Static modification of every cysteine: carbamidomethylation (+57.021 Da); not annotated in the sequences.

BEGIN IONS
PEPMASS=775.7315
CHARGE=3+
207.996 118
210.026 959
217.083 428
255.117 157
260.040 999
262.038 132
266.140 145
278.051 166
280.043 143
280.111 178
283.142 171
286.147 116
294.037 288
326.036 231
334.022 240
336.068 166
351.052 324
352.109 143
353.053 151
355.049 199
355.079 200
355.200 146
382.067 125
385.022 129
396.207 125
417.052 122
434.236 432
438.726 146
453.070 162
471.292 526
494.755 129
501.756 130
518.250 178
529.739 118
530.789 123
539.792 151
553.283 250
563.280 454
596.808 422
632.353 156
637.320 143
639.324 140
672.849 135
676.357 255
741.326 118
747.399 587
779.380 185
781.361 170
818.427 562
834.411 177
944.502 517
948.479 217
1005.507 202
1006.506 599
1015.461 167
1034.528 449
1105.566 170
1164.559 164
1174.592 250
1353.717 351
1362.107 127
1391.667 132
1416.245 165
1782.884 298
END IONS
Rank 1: ATNGGAHGIINVSVSEAAIEASTR
Certainty: very likely
Calculated mass: 2324.1721 Da; Precursor error: +0.3 ppm; Share of listed intensity explained: 30%; Backbone bonds with an ion: 10 of 23; Order taken from the database: A1-I9, I10-N11, S15-E16, A21-R24
Annotated peaks: 434.236 is y4 | 563.280 is y5 | 676.357 is y6 | 747.399 is y7 | 818.427 is y8 | 1034.528 is y10 | 779.380 is b9 | 1006.506 is b11 | 1105.566 is b12 | 553.283 is b12++ | 596.808 is b13++ | 494.755 is b11-H2O++ | 1174.592 is b13-H2O

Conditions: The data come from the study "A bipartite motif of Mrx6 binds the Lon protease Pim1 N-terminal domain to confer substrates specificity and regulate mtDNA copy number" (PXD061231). The sample material stems from Saccharomyces cerevisiae. Protein cleavage by trypsin. MS instrument: impact II. Fragments with a clear isotope pattern were recalculated as singly charged ions.